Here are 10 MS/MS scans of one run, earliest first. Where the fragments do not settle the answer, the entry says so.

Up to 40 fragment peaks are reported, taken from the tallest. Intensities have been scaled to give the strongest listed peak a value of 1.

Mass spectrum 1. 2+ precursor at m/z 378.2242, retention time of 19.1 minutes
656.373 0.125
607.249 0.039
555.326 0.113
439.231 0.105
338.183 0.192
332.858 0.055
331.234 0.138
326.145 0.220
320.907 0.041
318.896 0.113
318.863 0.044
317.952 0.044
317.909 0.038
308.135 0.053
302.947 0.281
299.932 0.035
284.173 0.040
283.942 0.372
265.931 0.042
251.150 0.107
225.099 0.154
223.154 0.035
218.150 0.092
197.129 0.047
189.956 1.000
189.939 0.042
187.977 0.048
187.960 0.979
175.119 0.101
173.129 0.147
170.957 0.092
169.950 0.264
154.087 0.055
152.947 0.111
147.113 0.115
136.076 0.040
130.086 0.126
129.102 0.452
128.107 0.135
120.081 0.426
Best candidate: VTSHLAK - 0.90
Fragment annotation:
656.373 0.125 y6
607.249 0.039 n/a
555.326 0.113 y5
439.231 0.105 n/a
338.183 0.192 n/a
332.858 0.055 n/a
331.234 0.138 y3
326.145 0.220 n/a
320.907 0.041 n/a
318.896 0.113 n/a
318.863 0.044 n/a
317.952 0.044 n/a
317.909 0.038 n/a
308.135 0.053 n/a
302.947 0.281 n/a
299.932 0.035 n/a
284.173 0.040 n/a
283.942 0.372 n/a
265.931 0.042 n/a
251.150 0.107 n/a
225.099 0.154 n/a
223.154 0.035 n/a
218.150 0.092 y2
197.129 0.047 n/a
189.956 1.000 n/a
189.939 0.042 n/a
187.977 0.048 n/a
187.960 0.979 n/a
175.119 0.101 n/a
173.129 0.147 a2
170.957 0.092 n/a
169.950 0.264 n/a
154.087 0.055 n/a
152.947 0.111 n/a
147.113 0.115 y1
136.076 0.040 n/a
130.086 0.126 y1-NH3
129.102 0.452 y1-H2O
128.107 0.135 n/a
120.081 0.426 n/a

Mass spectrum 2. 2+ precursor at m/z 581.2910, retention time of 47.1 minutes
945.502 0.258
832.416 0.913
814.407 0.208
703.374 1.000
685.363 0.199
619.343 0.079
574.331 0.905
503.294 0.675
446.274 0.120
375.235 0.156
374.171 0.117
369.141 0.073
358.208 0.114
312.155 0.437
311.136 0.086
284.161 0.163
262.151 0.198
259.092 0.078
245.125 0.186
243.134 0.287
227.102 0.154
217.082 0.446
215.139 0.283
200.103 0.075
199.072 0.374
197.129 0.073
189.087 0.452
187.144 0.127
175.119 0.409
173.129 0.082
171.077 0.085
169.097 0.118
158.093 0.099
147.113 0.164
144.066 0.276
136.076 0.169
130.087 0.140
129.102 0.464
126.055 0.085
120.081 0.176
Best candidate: DTLEEAGALSR - 0.99
Fragment annotation:
945.502 0.258 y9
832.416 0.913 y8
814.407 0.208 y8-H2O
703.374 1.000 y7
685.363 0.199 y7-H2O
619.343 0.079 n/a
574.331 0.905 y6
503.294 0.675 y5
446.274 0.120 y4
375.235 0.156 y3
374.171 0.117 n/a
369.141 0.073 n/a
358.208 0.114 y3-NH3
312.155 0.437 b3-H2O
311.136 0.086 n/a
284.161 0.163 n/a
262.151 0.198 y2
259.092 0.078 internal-EE
245.125 0.186 y2-NH3
243.134 0.287 internal-LE
227.102 0.154 n/a
217.082 0.446 b2
215.139 0.283 internal-TL
200.103 0.075 internal-AGA
199.072 0.374 b2-H2O
197.129 0.073 internal-TL-H2O
189.087 0.452 a2
187.144 0.127 internal-TL-CO
175.119 0.409 y1
173.129 0.082 n/a
171.077 0.085 n/a
169.097 0.118 n/a
158.093 0.099 y1-NH3
147.113 0.164 n/a
144.066 0.276 n/a
136.076 0.169 n/a
130.087 0.140 n/a
129.102 0.464 n/a
126.055 0.085 n/a
120.081 0.176 n/a

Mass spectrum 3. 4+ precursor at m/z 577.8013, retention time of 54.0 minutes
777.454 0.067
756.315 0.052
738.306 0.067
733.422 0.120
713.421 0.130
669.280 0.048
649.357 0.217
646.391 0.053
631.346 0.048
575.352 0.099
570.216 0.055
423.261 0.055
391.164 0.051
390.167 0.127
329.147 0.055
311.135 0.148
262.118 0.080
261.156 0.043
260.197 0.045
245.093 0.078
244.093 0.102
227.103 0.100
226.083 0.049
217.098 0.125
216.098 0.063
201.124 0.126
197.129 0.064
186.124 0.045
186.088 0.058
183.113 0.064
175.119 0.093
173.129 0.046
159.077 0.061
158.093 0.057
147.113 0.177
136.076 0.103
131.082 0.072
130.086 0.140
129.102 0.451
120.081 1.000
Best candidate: FNEVNAEGKDINSIKPEYLK - 0.90
Fragment annotation:
777.454 0.067 y6
756.315 0.052 n/a
738.306 0.067 n/a
733.422 0.120 n/a
713.421 0.130 n/a
669.280 0.048 n/a
649.357 0.217 y5
646.391 0.053 n/a
631.346 0.048 y5-H2O
575.352 0.099 n/a
570.216 0.055 n/a
423.261 0.055 y3
391.164 0.051 b3
390.167 0.127 internal-PEY
329.147 0.055 n/a
311.135 0.148 n/a
262.118 0.080 b2
261.156 0.043 n/a
260.197 0.045 y2
245.093 0.078 b2-NH3
244.093 0.102 internal-NE
227.103 0.100 internal-PE
226.083 0.049 internal-NE-H2O
217.098 0.125 n/a
216.098 0.063 internal-NE-CO
201.124 0.126 internal-SI
197.129 0.064 n/a
186.124 0.045 internal-GK
186.088 0.058 internal-NA
183.113 0.064 internal-SI-H2O
175.119 0.093 n/a
173.129 0.046 internal-SI-CO
159.077 0.061 n/a
158.093 0.057 internal-NA-CO
147.113 0.177 y1
136.076 0.103 imm. Y
131.082 0.072 n/a
130.086 0.140 y1-NH3
129.102 0.451 y1-H2O
120.081 1.000 imm. F

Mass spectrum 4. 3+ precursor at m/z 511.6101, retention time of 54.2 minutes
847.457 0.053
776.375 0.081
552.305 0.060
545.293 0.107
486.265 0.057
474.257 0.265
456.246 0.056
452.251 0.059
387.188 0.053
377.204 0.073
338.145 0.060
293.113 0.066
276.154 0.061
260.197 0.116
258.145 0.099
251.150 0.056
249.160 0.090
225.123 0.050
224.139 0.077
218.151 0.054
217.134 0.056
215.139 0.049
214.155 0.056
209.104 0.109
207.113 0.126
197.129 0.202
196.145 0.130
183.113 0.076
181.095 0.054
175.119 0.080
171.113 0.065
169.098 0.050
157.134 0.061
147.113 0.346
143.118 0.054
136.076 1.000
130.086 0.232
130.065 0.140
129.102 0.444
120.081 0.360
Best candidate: YIAHFSGVIAPTEK - 0.90
Fragment annotation:
847.457 0.053 n/a
776.375 0.081 b7
552.305 0.060 n/a
545.293 0.107 y5
486.265 0.057 n/a
474.257 0.265 y4
456.246 0.056 y4-H2O
452.251 0.059 n/a
387.188 0.053 n/a
377.204 0.073 y3
338.145 0.060 n/a
293.113 0.066 n/a
276.154 0.061 y2
260.197 0.116 n/a
258.145 0.099 y2-H2O
251.150 0.056 n/a
249.160 0.090 a2
225.123 0.050 n/a
224.139 0.077 n/a
218.151 0.054 n/a
217.134 0.056 n/a
215.139 0.049 n/a
214.155 0.056 n/a
209.104 0.109 internal-AH
207.113 0.126 n/a
197.129 0.202 n/a
196.145 0.130 n/a
183.113 0.076 n/a
181.095 0.054 n/a
175.119 0.080 n/a
171.113 0.065 n/a
169.098 0.050 internal-AP
157.134 0.061 n/a
147.113 0.346 y1
143.118 0.054 n/a
136.076 1.000 imm. Y
130.086 0.232 y1-NH3
130.065 0.140 n/a
129.102 0.444 y1-H2O
120.081 0.360 imm. F

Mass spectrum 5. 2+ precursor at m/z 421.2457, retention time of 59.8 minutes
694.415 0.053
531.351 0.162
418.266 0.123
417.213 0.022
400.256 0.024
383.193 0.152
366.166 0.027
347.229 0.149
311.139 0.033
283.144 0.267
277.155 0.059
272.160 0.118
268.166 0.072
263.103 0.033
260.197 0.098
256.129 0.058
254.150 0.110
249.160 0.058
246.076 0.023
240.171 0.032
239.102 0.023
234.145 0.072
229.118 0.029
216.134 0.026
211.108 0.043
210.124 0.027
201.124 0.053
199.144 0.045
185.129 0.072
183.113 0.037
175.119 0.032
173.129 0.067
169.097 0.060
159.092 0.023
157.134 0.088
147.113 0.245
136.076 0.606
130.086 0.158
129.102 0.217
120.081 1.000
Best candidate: FYLASLK - 0.99
Fragment annotation:
694.415 0.053 y6
531.351 0.162 y5
418.266 0.123 y4
417.213 0.022 n/a
400.256 0.024 y4-H2O
383.193 0.152 n/a
366.166 0.027 n/a
347.229 0.149 y3
311.139 0.033 b2
283.144 0.267 a2
277.155 0.059 internal-YL
272.160 0.118 internal-LAS
268.166 0.072 n/a
263.103 0.033 n/a
260.197 0.098 y2
256.129 0.058 n/a
254.150 0.110 internal-LAS-H2O
249.160 0.058 internal-YL-CO
246.076 0.023 n/a
240.171 0.032 n/a
239.102 0.023 n/a
234.145 0.072 n/a
229.118 0.029 n/a
216.134 0.026 n/a
211.108 0.043 n/a
210.124 0.027 n/a
201.124 0.053 y4-NH3++
199.144 0.045 n/a
185.129 0.072 internal-LA
183.113 0.037 n/a
175.119 0.032 n/a
173.129 0.067 n/a
169.097 0.060 n/a
159.092 0.023 n/a
157.134 0.088 internal-LA-CO
147.113 0.245 y1
136.076 0.606 imm. Y
130.086 0.158 y1-NH3
129.102 0.217 y1-H2O
120.081 1.000 imm. F

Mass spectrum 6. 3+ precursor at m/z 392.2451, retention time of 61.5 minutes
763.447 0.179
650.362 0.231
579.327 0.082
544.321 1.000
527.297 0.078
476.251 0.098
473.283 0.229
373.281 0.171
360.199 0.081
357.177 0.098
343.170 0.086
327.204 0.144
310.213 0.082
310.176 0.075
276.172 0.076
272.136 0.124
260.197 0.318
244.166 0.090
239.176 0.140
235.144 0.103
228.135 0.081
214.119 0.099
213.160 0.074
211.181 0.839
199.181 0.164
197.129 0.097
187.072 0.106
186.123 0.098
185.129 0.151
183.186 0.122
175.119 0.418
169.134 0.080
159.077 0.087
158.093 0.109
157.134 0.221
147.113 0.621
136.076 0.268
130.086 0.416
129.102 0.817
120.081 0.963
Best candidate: FKEALNVLLK - 0.99
Fragment annotation:
763.447 0.179 n/a
650.362 0.231 n/a
579.327 0.082 n/a
544.321 1.000 n/a
527.297 0.078 n/a
476.251 0.098 b4
473.283 0.229 n/a
373.281 0.171 y3
360.199 0.081 n/a
357.177 0.098 n/a
343.170 0.086 n/a
327.204 0.144 internal-LNV
310.213 0.082 n/a
310.176 0.075 n/a
276.172 0.076 b2
272.136 0.124 n/a
260.197 0.318 y2
244.166 0.090 n/a
239.176 0.140 n/a
235.144 0.103 n/a
228.135 0.081 n/a
214.119 0.099 n/a
213.160 0.074 n/a
211.181 0.839 n/a
199.181 0.164 n/a
197.129 0.097 n/a
187.072 0.106 n/a
186.123 0.098 n/a
185.129 0.151 n/a
183.186 0.122 n/a
175.119 0.418 n/a
169.134 0.080 n/a
159.077 0.087 n/a
158.093 0.109 n/a
157.134 0.221 n/a
147.113 0.621 y1
136.076 0.268 n/a
130.086 0.416 y1-NH3
129.102 0.817 y1-H2O
120.081 0.963 imm. F

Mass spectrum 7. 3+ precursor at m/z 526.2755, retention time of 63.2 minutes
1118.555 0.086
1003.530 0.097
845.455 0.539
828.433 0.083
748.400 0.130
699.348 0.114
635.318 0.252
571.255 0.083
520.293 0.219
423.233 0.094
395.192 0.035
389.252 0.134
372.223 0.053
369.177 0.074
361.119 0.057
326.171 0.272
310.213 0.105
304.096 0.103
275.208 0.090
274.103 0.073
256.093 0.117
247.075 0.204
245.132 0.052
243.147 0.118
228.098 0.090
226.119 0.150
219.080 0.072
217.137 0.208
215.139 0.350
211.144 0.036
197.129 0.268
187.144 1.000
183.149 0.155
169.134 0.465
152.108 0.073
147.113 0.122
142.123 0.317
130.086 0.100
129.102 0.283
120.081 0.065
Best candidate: ITLMDGTPLDMNKK - 0.99
Fragment annotation:
1118.555 0.086 y10
1003.530 0.097 y9
845.455 0.539 y7
828.433 0.083 y7-NH3
748.400 0.130 y6
699.348 0.114 internal-PLDMNK
635.318 0.252 y5
571.255 0.083 internal-PLDMN
520.293 0.219 y4
423.233 0.094 y7++
395.192 0.035 n/a
389.252 0.134 y3
372.223 0.053 y3-NH3
369.177 0.074 n/a
361.119 0.057 internal-DMN
326.171 0.272 internal-PLD
310.213 0.105 b3-H2O
304.096 0.103 internal-MDG
275.208 0.090 y2
274.103 0.073 internal-DGT
256.093 0.117 internal-DGT-H2O
247.075 0.204 internal-MD
245.132 0.052 internal-LM
243.147 0.118 internal-NK
228.098 0.090 n/a
226.119 0.150 n/a
219.080 0.072 internal-MD-CO
217.137 0.208 internal-LM-CO
215.139 0.350 b2
211.144 0.036 internal-PL
197.129 0.268 b2-H2O
187.144 1.000 a2
183.149 0.155 internal-PL-CO
169.134 0.465 n/a
152.108 0.073 n/a
147.113 0.122 y1
142.123 0.317 n/a
130.086 0.100 y1-NH3
129.102 0.283 y1-H2O
120.081 0.065 n/a

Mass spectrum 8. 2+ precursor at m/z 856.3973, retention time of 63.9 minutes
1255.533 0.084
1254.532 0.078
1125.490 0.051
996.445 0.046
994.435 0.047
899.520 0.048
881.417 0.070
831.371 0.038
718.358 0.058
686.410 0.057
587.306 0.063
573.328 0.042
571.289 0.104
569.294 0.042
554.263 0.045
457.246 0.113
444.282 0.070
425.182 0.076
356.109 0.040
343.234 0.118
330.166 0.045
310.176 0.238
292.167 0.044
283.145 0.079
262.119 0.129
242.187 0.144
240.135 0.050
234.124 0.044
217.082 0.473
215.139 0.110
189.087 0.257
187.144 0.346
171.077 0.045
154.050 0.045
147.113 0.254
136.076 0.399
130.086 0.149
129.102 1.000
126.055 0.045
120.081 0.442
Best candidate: SELKEEDYFNFYK - 0.99
Fragment annotation:
1255.533 0.084 b10
1254.532 0.078 y9
1125.490 0.051 y8
996.445 0.046 y7
994.435 0.047 b8
899.520 0.048 n/a
881.417 0.070 y6
831.371 0.038 b7
718.358 0.058 y5
686.410 0.057 n/a
587.306 0.063 b5
573.328 0.042 n/a
571.289 0.104 y4
569.294 0.042 b5-H2O
554.263 0.045 y4-NH3
457.246 0.113 y3
444.282 0.070 n/a
425.182 0.076 internal-YFN
356.109 0.040 n/a
343.234 0.118 n/a
330.166 0.045 b3
310.176 0.238 y2
292.167 0.044 y2-H2O
283.145 0.079 n/a
262.119 0.129 internal-FN
242.187 0.144 internal-LK
240.135 0.050 n/a
234.124 0.044 internal-FN-CO
217.082 0.473 b2
215.139 0.110 n/a
189.087 0.257 a2
187.144 0.346 n/a
171.077 0.045 n/a
154.050 0.045 n/a
147.113 0.254 y1
136.076 0.399 imm. Y
130.086 0.149 y1-NH3
129.102 1.000 y1-H2O
126.055 0.045 n/a
120.081 0.442 imm. F
Likely also present: TIEGGENLNVIETPVK, charge 2, m/z 856.96; its peaks: b2 215.14, y3 343.23, y4 444.28, y5 573.33, y6 686.41, y8 899.52

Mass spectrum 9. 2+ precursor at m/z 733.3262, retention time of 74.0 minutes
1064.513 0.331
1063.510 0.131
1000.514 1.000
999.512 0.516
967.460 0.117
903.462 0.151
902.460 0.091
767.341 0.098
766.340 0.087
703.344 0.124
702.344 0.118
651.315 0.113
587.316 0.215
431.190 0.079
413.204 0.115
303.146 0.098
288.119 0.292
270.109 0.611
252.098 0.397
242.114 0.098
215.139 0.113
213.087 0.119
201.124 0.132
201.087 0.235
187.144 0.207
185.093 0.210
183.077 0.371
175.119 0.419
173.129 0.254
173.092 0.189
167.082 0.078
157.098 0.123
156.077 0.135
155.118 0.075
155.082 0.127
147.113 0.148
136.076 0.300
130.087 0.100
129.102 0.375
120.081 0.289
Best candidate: VSIESGMSWGEFH - 0.60
Fragment annotation:
1064.513 0.331 n/a
1063.510 0.131 n/a
1000.514 1.000 n/a
999.512 0.516 n/a
967.460 0.117 n/a
903.462 0.151 n/a
902.460 0.091 n/a
767.341 0.098 n/a
766.340 0.087 n/a
703.344 0.124 n/a
702.344 0.118 n/a
651.315 0.113 n/a
587.316 0.215 n/a
431.190 0.079 n/a
413.204 0.115 n/a
303.146 0.098 y2
288.119 0.292 n/a
270.109 0.611 n/a
252.098 0.397 n/a
242.114 0.098 n/a
215.139 0.113 n/a
213.087 0.119 n/a
201.124 0.132 n/a
201.087 0.235 n/a
187.144 0.207 n/a
185.093 0.210 n/a
183.077 0.371 n/a
175.119 0.419 n/a
173.129 0.254 n/a
173.092 0.189 n/a
167.082 0.078 n/a
157.098 0.123 n/a
156.077 0.135 y1
155.118 0.075 n/a
155.082 0.127 n/a
147.113 0.148 n/a
136.076 0.300 n/a
130.087 0.100 n/a
129.102 0.375 n/a
120.081 0.289 imm. F

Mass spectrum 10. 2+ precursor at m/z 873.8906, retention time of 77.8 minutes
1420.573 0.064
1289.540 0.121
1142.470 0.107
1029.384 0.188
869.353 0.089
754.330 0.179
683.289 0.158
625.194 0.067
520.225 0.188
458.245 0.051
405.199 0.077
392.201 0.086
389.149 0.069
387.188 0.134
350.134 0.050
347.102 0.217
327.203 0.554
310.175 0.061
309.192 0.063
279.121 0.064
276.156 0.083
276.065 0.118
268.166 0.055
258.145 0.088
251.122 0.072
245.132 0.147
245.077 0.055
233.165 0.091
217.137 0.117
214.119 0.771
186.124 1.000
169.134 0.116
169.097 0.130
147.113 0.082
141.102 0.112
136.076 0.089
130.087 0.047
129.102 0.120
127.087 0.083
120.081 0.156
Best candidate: NVLMFIC[Carbamidomethyl]DAYDEEK - 0.99
Fragment annotation:
1420.573 0.064 y11
1289.540 0.121 y10
1142.470 0.107 y9
1029.384 0.188 y8
869.353 0.089 y7
754.330 0.179 y6
683.289 0.158 y5
625.194 0.067 n/a
520.225 0.188 y4
458.245 0.051 b4
405.199 0.077 y3
392.201 0.086 internal-LMF
389.149 0.069 internal-IC[Carbamidomethyl]D
387.188 0.134 y3-H2O
350.134 0.050 internal-DAY
347.102 0.217 internal-C[Carbamidomethyl]DA
327.203 0.554 b3
310.175 0.061 b3-NH3
309.192 0.063 b3-H2O
279.121 0.064 n/a
276.156 0.083 y2
276.065 0.118 internal-C[Carbamidomethyl]D
268.166 0.055 n/a
258.145 0.088 y2-H2O
251.122 0.072 n/a
245.132 0.147 internal-LM
245.077 0.055 internal-DE
233.165 0.091 n/a
217.137 0.117 internal-LM-CO
214.119 0.771 b2
186.124 1.000 a2
169.134 0.116 n/a
169.097 0.130 n/a
147.113 0.082 y1
141.102 0.112 n/a
136.076 0.089 imm. Y
130.087 0.047 y1-NH3
129.102 0.120 y1-H2O
127.087 0.083 n/a
120.081 0.156 imm. F

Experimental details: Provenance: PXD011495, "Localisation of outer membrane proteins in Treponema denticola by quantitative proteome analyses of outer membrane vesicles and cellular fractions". Sample organism: Treponema denticola ATCC 35405. The sample: strain: ATCC 35405. Enzymatic digestion was performed using trypsin. Note that the data were acquired on Q Exactive with HCD fragmentation.